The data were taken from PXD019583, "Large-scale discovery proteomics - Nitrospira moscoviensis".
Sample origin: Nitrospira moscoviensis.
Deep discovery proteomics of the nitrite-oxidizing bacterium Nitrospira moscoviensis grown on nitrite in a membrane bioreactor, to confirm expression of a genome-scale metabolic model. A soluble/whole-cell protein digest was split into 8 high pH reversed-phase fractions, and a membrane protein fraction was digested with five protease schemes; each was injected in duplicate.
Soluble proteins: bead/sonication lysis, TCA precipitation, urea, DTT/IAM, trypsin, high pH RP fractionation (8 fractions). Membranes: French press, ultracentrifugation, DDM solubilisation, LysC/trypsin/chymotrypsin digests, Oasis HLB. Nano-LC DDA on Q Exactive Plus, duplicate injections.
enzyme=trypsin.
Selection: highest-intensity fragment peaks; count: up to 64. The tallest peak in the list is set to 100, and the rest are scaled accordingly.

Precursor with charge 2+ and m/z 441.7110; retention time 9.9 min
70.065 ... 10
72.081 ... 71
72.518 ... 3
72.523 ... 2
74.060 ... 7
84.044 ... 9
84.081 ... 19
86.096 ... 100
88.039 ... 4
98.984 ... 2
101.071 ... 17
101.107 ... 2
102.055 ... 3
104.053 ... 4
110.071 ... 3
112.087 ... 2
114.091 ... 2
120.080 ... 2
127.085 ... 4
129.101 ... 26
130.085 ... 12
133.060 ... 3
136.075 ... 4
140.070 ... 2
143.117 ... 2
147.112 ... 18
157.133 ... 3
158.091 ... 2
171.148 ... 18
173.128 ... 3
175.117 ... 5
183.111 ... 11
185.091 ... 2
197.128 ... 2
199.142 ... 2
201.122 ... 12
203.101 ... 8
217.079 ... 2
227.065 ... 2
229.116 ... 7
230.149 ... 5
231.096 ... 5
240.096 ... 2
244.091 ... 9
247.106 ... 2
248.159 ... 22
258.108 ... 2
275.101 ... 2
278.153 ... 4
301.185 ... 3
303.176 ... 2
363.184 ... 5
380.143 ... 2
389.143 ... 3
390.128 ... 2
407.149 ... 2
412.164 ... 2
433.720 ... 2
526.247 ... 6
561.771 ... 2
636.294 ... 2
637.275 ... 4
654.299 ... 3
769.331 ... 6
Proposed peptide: LDQYDTK
Assignment confidence: high
Monoisotopic mass: 881.4131 Da
Precursor error: -6.4 ppm
Backbone bonds with an ion: 6 of 6
Observed mass: 881.407 Da
Assignments:
70.065 ... 10 ?
72.081 ... 71 ?
72.518 ... 3 ?
72.523 ... 2 ?
74.060 ... 7 imm. T
84.044 ... 9 imm. Q-NH3
84.081 ... 19 imm. K-NH3
86.096 ... 100 imm. L/I
88.039 ... 4 imm. D
98.984 ... 2 ?
101.071 ... 17 imm. Q
101.107 ... 2 imm. K
102.055 ... 3 ?
104.053 ... 4 ?
110.071 ... 3 ?
112.087 ... 2 ?
114.091 ... 2 ?
120.080 ... 2 ?
127.085 ... 4 ?
129.101 ... 26 y1-H2O
130.085 ... 12 y1-NH3
133.060 ... 3 ?
136.075 ... 4 imm. Y
140.070 ... 2 ?
143.117 ... 2 ?
147.112 ... 18 y1
157.133 ... 3 ?
158.091 ... 2 ?
171.148 ... 18 ?
173.128 ... 3 ?
175.117 ... 5 ?
183.111 ... 11 ?
185.091 ... 2 ?
197.128 ... 2 ?
199.142 ... 2 ?
201.122 ... 12 a2
203.101 ... 8 ?
217.079 ... 2 int DT
227.065 ... 2 ?
229.116 ... 7 b2
230.149 ... 5 y2-H2O
231.096 ... 5 ?
240.096 ... 2 ?
244.091 ... 9 int DQ
247.106 ... 2 ?
248.159 ... 22 y2
258.108 ... 2 ?
275.101 ... 2 ?
278.153 ... 4 ?
301.185 ... 3 ?
303.176 ... 2 ?
363.184 ... 5 y3
380.143 ... 2 int YDT
389.143 ... 3 ?
390.128 ... 2 ?
407.149 ... 2 ?
412.164 ... 2 ?
433.720 ... 2 ?
526.247 ... 6 y4
561.771 ... 2 ?
636.294 ... 2 y5-H2O
637.275 ... 4 y5-NH3
654.299 ... 3 y5
769.331 ... 6 y6